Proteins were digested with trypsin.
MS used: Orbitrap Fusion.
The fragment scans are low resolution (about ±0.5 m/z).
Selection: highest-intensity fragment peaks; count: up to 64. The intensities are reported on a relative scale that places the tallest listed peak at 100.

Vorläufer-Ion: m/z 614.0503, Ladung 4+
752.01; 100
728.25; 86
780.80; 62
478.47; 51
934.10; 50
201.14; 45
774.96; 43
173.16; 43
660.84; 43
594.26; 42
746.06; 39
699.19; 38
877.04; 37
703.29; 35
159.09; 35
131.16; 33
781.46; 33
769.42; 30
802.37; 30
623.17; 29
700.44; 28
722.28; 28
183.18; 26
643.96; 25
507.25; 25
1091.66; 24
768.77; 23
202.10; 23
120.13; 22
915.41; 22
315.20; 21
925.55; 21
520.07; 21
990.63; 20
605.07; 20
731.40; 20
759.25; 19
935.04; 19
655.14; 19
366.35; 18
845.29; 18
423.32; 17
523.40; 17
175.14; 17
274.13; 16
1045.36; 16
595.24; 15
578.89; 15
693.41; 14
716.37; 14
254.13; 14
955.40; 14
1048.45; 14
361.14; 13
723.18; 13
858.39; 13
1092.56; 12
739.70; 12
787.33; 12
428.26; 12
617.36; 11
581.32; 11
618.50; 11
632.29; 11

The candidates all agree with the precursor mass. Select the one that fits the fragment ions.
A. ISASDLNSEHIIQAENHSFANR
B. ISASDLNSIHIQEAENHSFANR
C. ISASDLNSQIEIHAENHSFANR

A
Matched b and y ions by option: 26 for A, 24 for B and 24 for C.

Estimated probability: 99%
Marked peaks: y20+++ (752.01) | y19+++ (728.25) | y21+++ (780.80) | y16++ (934.10) | b2 (201.14) | a2 (173.16) | y17+++ (660.84) | y5 (594.26) | y18+++ (699.19) | y15++ (877.04) | y16+++ (623.17) | b2-H2O (183.18) | y11++ (643.96) | y4 (507.25) | y19++ (1091.66) | y13++ (768.77) | immonium F (120.13) | y17++ (990.63) | y6 (731.40) | y6++ (366.35) | y7 (845.29) | y7++ (423.32) | y9++ (523.40) | y1 (175.14) | y9 (1045.36) | y5 13C (595.24) | b3-H2O or y4++ (254.13) | y18++ (1048.45)